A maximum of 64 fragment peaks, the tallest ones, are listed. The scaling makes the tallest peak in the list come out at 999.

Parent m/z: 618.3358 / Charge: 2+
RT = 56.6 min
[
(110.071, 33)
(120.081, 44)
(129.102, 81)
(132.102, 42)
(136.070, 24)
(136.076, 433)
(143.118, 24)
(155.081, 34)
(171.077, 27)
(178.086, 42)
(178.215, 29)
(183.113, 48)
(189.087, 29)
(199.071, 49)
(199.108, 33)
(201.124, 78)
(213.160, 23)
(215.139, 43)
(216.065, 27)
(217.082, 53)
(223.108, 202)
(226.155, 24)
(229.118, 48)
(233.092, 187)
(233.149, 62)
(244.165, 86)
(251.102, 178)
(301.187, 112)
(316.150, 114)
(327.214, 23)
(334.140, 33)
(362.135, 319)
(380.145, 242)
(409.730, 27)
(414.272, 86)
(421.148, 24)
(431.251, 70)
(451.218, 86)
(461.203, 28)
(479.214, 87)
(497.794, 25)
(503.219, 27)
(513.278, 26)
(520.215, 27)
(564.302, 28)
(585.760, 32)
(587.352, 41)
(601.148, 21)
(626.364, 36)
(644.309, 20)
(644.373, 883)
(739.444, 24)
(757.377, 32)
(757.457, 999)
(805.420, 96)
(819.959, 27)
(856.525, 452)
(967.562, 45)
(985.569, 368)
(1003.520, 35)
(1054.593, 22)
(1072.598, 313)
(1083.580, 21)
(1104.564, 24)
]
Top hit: YSEVLGRPTTL
How sure: confident
PTMs: none | Elemental formula: C55H90N14O18 | Calculated monoisotopic mass: 1234.6558 Da | Mass error: +1.0 ppm | Residues the ladder does not order: P8-T9
Interpreted peaks:
[
(110.071, 33) ?
(120.081, 44) ?
(129.102, 81) ?
(132.102, 42) y1
(136.070, 24) ?
(136.076, 433) Imm-Y
(143.118, 24) ?
(155.081, 34) ?
(171.077, 27) ?
(178.086, 42) ?
(178.215, 29) ?
(183.113, 48) ?
(189.087, 29) internal-SE-CO
(199.071, 49) internal-SE-H2O
(199.108, 33) internal-PT
(201.124, 78) internal-EV-CO
(213.160, 23) internal-VL
(215.139, 43) y2-H2O
(216.065, 27) ?
(217.082, 53) internal-SE
(223.108, 202) a2
(226.155, 24) ?
(229.118, 48) internal-EV
(233.092, 187) b2-H2O
(233.149, 62) y2
(244.165, 86) ?
(251.102, 178) b2
(301.187, 112) ?
(316.150, 114) internal-SEV
(327.214, 23) internal-LGR
(334.140, 33) ?
(362.135, 319) b3-H2O
(380.145, 242) b3
(409.730, 27) ?
(414.272, 86) ?
(421.148, 24) ?
(431.251, 70) y4
(451.218, 86) a4
(461.203, 28) b4-H2O
(479.214, 87) b4
(497.794, 25) ?
(503.219, 27) ?
(513.278, 26) ?
(520.215, 27) ?
(564.302, 28) ?
(585.760, 32) ?
(587.352, 41) y5
(601.148, 21) ?
(626.364, 36) y6-H2O
(644.309, 20) ?
(644.373, 883) y6
(739.444, 24) y7-H2O
(757.377, 32) ?
(757.457, 999) y7
(805.420, 96) b7
(819.959, 27) ?
(856.525, 452) y8
(967.562, 45) y9-H2O
(985.569, 368) y9
(1003.520, 35) b9
(1054.593, 22) y10-H2O
(1072.598, 313) y10
(1083.580, 21) ?
(1104.564, 24) b10
]

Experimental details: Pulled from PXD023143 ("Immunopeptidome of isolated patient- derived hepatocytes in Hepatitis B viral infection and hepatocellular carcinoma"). Organism of origin: Homo sapiens. Sample conditions: extract: HLA-I bound peptides (immunoprecipitation). Sample preparation did not include digestion with a protease. Acquired on Orbitrap Fusion Lumos with HCD.